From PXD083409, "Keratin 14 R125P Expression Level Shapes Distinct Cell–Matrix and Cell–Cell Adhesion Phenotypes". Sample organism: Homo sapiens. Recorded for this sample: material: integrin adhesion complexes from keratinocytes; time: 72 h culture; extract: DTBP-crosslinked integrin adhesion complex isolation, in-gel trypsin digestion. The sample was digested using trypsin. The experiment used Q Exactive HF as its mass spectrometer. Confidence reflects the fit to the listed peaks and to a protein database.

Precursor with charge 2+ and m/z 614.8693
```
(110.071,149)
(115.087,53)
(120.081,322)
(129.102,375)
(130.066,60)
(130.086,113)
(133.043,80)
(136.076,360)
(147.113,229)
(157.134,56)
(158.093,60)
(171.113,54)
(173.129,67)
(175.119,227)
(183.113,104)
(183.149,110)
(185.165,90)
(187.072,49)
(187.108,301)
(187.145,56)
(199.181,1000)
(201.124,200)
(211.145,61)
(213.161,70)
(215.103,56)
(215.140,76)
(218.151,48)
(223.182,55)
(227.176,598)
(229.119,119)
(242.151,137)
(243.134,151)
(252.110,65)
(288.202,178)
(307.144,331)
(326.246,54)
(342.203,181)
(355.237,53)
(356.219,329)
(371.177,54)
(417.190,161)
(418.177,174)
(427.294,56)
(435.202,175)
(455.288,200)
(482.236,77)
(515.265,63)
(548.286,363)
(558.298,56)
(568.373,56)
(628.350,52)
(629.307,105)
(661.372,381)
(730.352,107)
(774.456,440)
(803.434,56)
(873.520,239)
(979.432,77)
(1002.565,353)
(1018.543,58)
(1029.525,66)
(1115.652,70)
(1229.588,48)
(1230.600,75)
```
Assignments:
y1	147.113
y2	307.144
y3	435.202
y4	548.286
y5	661.372
y6	774.456
y7	873.520
y8	1002.565
y9	1115.652
b2	227.176
b3	356.219
b4	455.288
b5	568.373
y1-H2O	129.102
y1-NH3	130.086
y3-H2O	417.190
y3-NH3	418.177
a2	199.181
a4	427.294
internal VI-CO	185.165
internal EV-CO	201.124
internal VI	213.161
internal LE-CO	215.140
internal EV	229.119
internal LQ	242.151
internal LE	243.134
internal VII	326.246
internal LEV	342.203
internal ILQ	355.237
internal ILQC[Carbamidomethyl]	515.265
immonium C(cam)	133.043
Top hit: LLEVIILQC[Carbamidomethyl]K (confidence 99%)
Chemical formula: C56H101N13O15S
Error: -1.7 ppm
Bonds covered: 9 of 9
Precursor neutral mass: 1227.724 Da
Residues whose order the peaks leave open: none